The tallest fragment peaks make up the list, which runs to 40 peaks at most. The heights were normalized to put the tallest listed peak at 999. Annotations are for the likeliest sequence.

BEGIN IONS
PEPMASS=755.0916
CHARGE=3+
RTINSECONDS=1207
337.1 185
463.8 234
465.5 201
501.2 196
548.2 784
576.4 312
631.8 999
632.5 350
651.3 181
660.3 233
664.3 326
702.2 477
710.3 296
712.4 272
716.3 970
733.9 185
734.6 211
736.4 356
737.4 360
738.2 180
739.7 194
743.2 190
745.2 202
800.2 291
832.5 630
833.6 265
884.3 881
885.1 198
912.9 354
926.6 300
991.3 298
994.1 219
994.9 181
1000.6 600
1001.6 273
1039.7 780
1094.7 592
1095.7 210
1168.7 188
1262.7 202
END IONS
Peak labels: 926.6 y8, 463.8 y8^2+, 1094.7 y10 +PA, 548.2 y10^2+, 1262.7 y12 +PA, 631.8 y12^2+, 716.3 y14^2+ +PA, 800.2 y16^2+ +PA, 884.3 y18^2+ +PA, 501.2 b11^2+, 337.1 b3-18, 576.4 b6-18 or b13-18^2+, 1095.7 y10 isotope
Candidate: K[+58.0055]PAAAPAPAPAPAPAPAKPKEEK (0.35)
Neutral mass: 2262.253 Da

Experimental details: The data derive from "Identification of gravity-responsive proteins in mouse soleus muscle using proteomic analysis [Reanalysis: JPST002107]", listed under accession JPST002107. Organism(s): Mus musculus. The protease here was trypsin. Peptides were fragmented with CID and the spectra were recorded on LTQ Orbitrap Elite. The fragment scans are low resolution (about ±0.5 m/z).